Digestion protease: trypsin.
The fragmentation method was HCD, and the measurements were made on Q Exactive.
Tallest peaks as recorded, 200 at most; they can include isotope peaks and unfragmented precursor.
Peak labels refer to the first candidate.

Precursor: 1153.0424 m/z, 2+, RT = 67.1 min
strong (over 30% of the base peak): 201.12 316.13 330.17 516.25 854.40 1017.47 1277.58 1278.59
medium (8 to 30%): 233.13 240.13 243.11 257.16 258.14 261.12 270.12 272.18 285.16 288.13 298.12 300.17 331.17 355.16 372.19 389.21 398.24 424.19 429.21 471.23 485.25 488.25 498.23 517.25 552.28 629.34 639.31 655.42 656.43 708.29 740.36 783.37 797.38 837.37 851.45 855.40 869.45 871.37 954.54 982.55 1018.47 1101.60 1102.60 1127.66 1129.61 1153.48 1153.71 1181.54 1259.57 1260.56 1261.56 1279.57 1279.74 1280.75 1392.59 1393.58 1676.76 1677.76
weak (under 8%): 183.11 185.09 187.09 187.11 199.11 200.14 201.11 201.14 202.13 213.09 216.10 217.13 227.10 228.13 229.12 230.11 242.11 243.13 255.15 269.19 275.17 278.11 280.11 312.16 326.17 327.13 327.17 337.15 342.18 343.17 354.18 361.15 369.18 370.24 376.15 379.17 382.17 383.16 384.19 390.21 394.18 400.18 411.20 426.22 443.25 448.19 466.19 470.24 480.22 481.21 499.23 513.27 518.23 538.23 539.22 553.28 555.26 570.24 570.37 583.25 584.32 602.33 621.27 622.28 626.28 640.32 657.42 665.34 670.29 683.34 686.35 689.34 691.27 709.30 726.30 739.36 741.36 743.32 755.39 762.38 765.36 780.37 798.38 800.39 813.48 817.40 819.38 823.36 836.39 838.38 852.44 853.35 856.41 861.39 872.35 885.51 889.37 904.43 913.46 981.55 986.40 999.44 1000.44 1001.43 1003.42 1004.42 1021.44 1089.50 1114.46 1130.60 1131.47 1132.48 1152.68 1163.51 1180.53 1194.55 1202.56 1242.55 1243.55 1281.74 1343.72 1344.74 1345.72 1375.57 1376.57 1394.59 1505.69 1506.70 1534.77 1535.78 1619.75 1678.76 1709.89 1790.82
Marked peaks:
275.17,y2 +QK
389.21,y3 +N
552.28,y4 +Y
639.31,y5 +S
740.36,y6 +T
797.38,y7 +G
854.40,y8 +G
1017.47,y9 +Y
1180.53,y10 +Y
1277.58,y11 +P
1505.69,y13 +ID
1676.76,y15 +GN
201.12,b2 +SL
330.17,b3 +E
516.25,b4 +W
629.34,b5 +I
686.35,b6 +G
800.39,b7 +N
257.16,y2-H2O
258.14,y2-NH3
372.19,y3-NH3
622.28,y5-NH3
836.39,y8-H2O
837.37,y8-NH3
1000.44,y9-NH3
1163.51,y10-NH3
1259.57,y11-H2O
1260.56,y11-NH3
1375.57,y12-NH3
183.11,b2-H2O
312.16,b3-H2O
498.23,b4-H2O
783.37,b7-NH3
488.25,a4
185.09,internal-DP-CO
200.14,internal-NI-CO
213.09,internal-DP
216.10,internal-GGT
228.13,internal-NI
229.12,internal-ID
233.13,internal-PY-CO
243.11,internal-NQ
243.13,internal-LE
261.12,internal-PY
272.18,internal-WI-CO
278.11,internal-YN
285.16,internal-IGN
288.13,internal-EW-CO
298.12,internal-EW-H2O
300.17,internal-WI
316.13,internal-EW
326.17,internal-IDP
327.13,internal-YY
376.15,internal-DPY
400.18,internal-GNID
411.20,internal-LEW-H2O
424.19,internal-PYY
429.21,internal-LEW
466.19,internal-TSYN
481.21,internal-PYYG
539.22,internal-DPYY
202.13,b2+i
331.17,b3+i
390.21,y3+i
499.23,b4-H2O+i
517.25,b4+i
553.28,y4+i
640.32,y5+i
741.36,y6+i
798.38,y7+i
838.38,y8-NH3+i
855.40,y8+i
856.41,y8+2i
1018.47,y9+i
1181.54,y10+i
1261.56,y11-NH3+i
1278.59,y11+i
1376.57,y12-NH3+i
1506.70,y13+i
1677.76,y15+i
1678.76,y15+2i
Call: SLEWIGNIDPYYGGTSYNQK (99%)
Modifications: none | Monoisotopic mass: 2304.0699 Da | Mass error: +0.2 ppm | Bond coverage: 16 of 19 | Measured neutral mass: 2304.070 Da